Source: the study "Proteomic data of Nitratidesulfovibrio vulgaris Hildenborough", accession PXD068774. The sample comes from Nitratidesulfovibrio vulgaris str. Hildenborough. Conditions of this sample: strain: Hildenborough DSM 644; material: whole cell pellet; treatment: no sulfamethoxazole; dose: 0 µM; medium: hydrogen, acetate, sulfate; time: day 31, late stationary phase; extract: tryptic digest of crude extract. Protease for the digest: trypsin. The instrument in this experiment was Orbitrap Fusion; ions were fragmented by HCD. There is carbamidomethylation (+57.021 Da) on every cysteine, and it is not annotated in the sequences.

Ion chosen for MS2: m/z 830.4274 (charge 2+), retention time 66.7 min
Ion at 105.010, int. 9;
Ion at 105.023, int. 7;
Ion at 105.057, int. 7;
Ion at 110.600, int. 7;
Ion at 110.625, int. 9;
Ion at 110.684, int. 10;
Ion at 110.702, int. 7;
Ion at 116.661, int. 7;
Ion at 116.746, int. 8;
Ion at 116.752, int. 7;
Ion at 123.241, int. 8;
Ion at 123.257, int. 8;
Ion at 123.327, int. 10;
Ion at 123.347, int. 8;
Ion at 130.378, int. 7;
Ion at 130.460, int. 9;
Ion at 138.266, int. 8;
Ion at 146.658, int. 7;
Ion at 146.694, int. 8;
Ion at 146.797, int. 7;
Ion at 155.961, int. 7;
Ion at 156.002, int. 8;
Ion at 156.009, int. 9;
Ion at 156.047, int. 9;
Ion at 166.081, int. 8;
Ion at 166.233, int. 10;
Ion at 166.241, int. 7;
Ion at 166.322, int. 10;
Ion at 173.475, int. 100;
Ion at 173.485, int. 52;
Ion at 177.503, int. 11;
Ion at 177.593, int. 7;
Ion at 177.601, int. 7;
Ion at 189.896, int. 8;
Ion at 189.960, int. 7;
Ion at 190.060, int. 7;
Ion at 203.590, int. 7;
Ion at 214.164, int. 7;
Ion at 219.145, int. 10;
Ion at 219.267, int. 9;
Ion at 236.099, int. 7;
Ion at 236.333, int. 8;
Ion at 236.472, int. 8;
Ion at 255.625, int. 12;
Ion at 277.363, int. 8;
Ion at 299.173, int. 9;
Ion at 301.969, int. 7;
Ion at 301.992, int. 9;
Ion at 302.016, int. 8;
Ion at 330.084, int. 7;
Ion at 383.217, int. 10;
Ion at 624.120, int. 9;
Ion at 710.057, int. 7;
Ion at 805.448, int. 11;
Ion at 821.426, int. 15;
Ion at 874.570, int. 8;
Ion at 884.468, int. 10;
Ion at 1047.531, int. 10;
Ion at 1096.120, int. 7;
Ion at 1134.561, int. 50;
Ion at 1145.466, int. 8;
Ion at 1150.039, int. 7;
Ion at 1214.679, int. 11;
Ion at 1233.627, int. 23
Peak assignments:
y3 +HAR 383.22
y8 884.47
y9 +Y 1047.53
y10 +S 1134.56
y11 +V 1233.63
b3 +QGL 299.17
p-H2O 2+ 821.43
Sequences that fit:
1) QGLQVSYATTLDHAR (prob. 90%)
Mods: none
Molecular formula: C71H114N22O24
Intensity explained: 18%
Backbone bonds with an ion: 6 of 14
Protein's organism: Nitratidesulfovibrio vulgaris
Measured neutral mass: 1658.840 Da